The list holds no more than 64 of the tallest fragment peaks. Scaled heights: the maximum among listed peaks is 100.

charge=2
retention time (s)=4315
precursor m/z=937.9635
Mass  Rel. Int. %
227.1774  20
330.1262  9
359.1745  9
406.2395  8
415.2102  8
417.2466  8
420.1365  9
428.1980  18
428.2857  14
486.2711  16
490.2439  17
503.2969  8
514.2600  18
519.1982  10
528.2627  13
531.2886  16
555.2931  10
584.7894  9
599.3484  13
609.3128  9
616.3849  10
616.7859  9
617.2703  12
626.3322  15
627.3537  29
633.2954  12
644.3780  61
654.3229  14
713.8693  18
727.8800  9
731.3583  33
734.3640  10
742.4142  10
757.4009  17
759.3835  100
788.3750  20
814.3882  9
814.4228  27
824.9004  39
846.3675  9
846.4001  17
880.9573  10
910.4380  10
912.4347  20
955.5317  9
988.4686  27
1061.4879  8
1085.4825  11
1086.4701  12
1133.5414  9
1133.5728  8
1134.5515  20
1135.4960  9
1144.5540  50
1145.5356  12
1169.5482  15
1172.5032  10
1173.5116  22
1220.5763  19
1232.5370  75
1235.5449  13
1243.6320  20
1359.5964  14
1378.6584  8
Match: LAC(pam)C(pam)VVGVC(pam)GPGLWER
How sure: 99%
Other contenders: none close
Mods: propionamide on C3, propionamide on C4 and propionamide on C9; Explained intensity: 22%; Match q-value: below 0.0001; Protein: Extracellular superoxide dismutase [Cu-Zn] (SOD3, P08294); Protein positions: 205-220; Protein's organism: Homo sapiens; Order taken from the database: L1-C3, C4-V5, P11-L13, W14-R16
Interpreted peaks: 490.2439 y3 +WER, 757.4009 y6 +PGL, 814.4228 y7 +G, 988.4686 y8 +C(pam), 1144.5540 y10 +GV, 1243.6320 y11 +V, 359.1745 b3 +LAC(pam), 731.3583 b6 +C(pam)VV, 788.3750 b7 +G, 1061.4879 b9 +VC(pam), 420.1365 int AC(pam)C(pam), 428.1980 int VC(pam)GP

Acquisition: The sample was taken from Homo sapiens. Conditions of this sample: material: cerebral cortex; clinical group: Alzheimer disease; extract: sarkosyl-insoluble fraction. Protease used: trypsin. Spectra from timsTOF Pro.